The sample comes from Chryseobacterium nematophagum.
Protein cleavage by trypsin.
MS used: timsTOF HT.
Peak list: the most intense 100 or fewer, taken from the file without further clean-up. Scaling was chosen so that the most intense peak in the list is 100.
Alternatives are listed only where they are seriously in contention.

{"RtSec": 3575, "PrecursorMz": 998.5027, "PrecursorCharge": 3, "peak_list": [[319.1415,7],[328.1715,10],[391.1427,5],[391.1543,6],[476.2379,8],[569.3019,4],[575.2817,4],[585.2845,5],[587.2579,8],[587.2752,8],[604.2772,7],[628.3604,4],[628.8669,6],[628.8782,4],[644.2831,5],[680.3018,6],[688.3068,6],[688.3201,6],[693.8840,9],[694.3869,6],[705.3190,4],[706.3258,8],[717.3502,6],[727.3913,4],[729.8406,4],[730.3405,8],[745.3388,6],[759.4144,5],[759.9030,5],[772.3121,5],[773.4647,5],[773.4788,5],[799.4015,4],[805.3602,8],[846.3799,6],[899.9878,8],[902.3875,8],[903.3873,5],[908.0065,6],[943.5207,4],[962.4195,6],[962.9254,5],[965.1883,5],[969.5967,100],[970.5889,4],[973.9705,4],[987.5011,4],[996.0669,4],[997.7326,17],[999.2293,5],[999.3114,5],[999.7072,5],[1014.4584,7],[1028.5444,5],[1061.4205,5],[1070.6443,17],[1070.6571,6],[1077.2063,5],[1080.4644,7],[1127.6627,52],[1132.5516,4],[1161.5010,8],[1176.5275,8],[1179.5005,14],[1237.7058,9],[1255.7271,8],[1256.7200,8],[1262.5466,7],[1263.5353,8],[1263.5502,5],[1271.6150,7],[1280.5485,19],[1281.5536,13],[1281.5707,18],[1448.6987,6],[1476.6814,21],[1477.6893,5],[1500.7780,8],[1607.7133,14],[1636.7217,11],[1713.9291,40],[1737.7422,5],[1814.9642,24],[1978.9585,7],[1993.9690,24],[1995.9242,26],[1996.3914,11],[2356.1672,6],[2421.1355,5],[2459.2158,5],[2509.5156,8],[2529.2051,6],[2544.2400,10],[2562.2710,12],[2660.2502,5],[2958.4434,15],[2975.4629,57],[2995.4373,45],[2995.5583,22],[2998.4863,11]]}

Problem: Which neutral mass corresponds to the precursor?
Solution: With 1.00728 as the proton mass, (m/z − 1.00728) × 3 = 2992.486 Da.

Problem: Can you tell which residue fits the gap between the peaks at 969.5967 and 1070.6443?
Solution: Taking the difference yields 101.0476, in agreement with threonine (T), residue mass 101.0477.

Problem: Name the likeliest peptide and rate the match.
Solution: GFNIGDTNTC(+57.02)VTPVMMQGTPVEATLLVK
ID confidence: 0.99

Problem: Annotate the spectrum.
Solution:
m/z 319.1415: b3
m/z 328.1715: PVM internal
m/z 604.2772: b6
m/z 628.3604: y12++
m/z 628.8669: y12++ isotope
m/z 688.3068: b7-NH3
m/z 693.8840: y13++
m/z 694.3869: y13++ isotope
m/z 705.3190: b7
m/z 759.4144: y14++
m/z 773.4788: y7
m/z 902.3875: b9-H2O
m/z 903.3873: b9-H2O isotope
m/z 908.0065: y17++
m/z 969.5967: y9
m/z 1028.5444: y19-H2O++
m/z 1070.6443: y10
m/z 1127.6627: y11
m/z 1161.5010: b11-H2O
m/z 1179.5005: b11
m/z 1237.7058: y12-H2O
m/z 1255.7271: y12
m/z 1256.7200: y12 isotope
m/z 1262.5466: b12-H2O
m/z 1263.5353: b12-NH3
m/z 1263.5502: b12-H2O isotope
m/z 1280.5485: b12
m/z 1281.5536: b12 isotope
m/z 1476.6814: b14
m/z 1477.6893: b14 isotope
m/z 1500.7780: y14-NH3
m/z 1607.7133: b15
m/z 1713.9291: y16
m/z 1814.9642: y17
m/z 2421.1355: b23
m/z 2544.2400: y24-H2O
m/z 2562.2710: y24

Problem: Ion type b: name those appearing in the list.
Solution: b3, b6, b7, b11, b12, b14, b15 and b23.

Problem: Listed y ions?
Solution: y7, y9, y10, y11, y12, y13, y14, y16, y17 and y24.